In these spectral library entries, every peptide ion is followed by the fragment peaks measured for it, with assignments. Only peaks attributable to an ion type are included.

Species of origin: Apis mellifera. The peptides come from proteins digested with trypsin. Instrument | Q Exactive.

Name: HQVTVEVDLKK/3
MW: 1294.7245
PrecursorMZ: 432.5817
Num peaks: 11
110.072 48 imm H
129.103 100 y1-18
130.086 12 y1-17
147.113 12 y1
266.124 38 b2
347.181 16 b3-18
365.193 26 b3
448.226 20 b4-18
466.236 18 b4
503.311 13 y4
547.307 15 b5-18
Match confidence: 0.99

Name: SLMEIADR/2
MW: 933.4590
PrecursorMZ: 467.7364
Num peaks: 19
157.133 4 int IA-28
158.092 10 y1-17
173.128 97 a2
175.119 52 y1
183.112 10 b2-18
185.128 3 int IA
201.123 34 b2
233.095 7 int ME-28
261.090 14 int ME
273.119 5 y2-17
332.162 3 b3
344.156 7 y3-17
361.186 36 y3
374.172 3 int LME
457.240 4 y4-17
474.268 55 y4
585.300 16 y5-18
603.311 58 y5
734.349 100 y6
Match confidence: 0.99

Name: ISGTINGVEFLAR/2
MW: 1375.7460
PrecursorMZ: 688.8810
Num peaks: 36
120.081 1 imm F
158.092 1 y1-17
159.077 2 int GT
173.128 8 a2
175.118 10 y1
183.112 1 b2-18
187.144 3 int TI-28
197.128 3 int TI-18
201.123 11 b2
215.139 2 int TI
228.097 6 int SGT-18
228.134 2 int IN
240.134 6 b3-18
246.108 5 int SGT
246.155 5 y2
258.143 1 b3
331.196 3 a4
341.181 18 b4-18
359.190 6 b4
359.238 2 y3
506.308 15 y4
617.341 2 y5-18
635.351 27 y5
734.415 11 y6
791.440 52 y7
887.470 2 y8-18
888.461 19 y8-17
905.483 100 y8
1001.536 5 y9-17
1018.567 42 y9
1119.602 7 y10
1159.611 2 y11-17
1176.640 21 y11
1245.651 2 y12-18
1246.640 4 y12-17
1263.665 28 y12
Match confidence: 0.99